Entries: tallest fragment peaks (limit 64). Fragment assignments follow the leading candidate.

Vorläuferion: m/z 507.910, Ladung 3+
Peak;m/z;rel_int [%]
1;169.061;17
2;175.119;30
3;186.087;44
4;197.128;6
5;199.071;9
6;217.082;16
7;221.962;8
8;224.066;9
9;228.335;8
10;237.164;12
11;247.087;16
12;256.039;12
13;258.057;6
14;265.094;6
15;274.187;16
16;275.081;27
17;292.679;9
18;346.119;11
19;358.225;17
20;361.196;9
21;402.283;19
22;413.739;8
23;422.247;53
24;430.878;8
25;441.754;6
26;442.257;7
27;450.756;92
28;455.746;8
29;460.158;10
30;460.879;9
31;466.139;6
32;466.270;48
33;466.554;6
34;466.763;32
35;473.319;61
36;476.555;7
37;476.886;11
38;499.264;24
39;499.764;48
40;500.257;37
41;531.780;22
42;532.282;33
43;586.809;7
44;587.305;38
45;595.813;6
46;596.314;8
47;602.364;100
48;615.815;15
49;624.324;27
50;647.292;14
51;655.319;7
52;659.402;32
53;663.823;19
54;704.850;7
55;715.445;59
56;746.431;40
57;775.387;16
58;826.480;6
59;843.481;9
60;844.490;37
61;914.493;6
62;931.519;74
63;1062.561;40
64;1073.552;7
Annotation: y1 +R (175.12), y2 +V (274.19), y3 +K (402.28), y4 +A (473.32), y4^2 (237.16), y5 +E (602.36), y6 +I (715.45), y6^2 (358.23), y7 +E (844.49), y8 +S (931.52), y9 +M (1062.56), y9^2 (531.78), y10^2 +Q (595.81), y11^2 +G (624.32), b2 +NC[+57.0215] (275.08), b4 +GQ (460.16), y5-H2O^2 (292.68), y7-H2O (826.48), y7-H2O^2 (413.74), y8-NH3 (914.49), y10-H2O^2 (586.81), y10-NH3^2 (587.31), y11-NH3^2 (615.82), b2-NH3 (258.06), a2 (247.09), internal-GQ (186.09), internal-SE-H2O (199.07), internal-SE (217.08), internal-C[+57.0215]GQ (346.12), y10^2 iso1 (596.31)
Match: NC[+57.0215]GQMSEIEAKVR
ID confidence: near certain
Formula: C60H104N20O22S2
Calculated monoisotopic mass: 1520.7075 Da
Share of listed intensity explained: 53%
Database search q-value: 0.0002
Observed mass: 1520.708 Da

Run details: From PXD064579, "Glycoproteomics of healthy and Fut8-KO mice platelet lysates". Organism: Mus musculus. The study checks by N-glycoproteomics whether knocking out Fut8, the enzyme that adds core fucose, removes core fucosylation from mouse platelet proteins. Platelet lysates from healthy wild-type mice (n = 3) and Fut8 knockout mice (n = 3) were compared. The sample: material: platelet lysate; extract: HILIC glycopeptide enrichment of tryptic peptides. The protease used was trypsin. The fragmentation method was HCD, and the measurements were made on Orbitrap Exploris 480.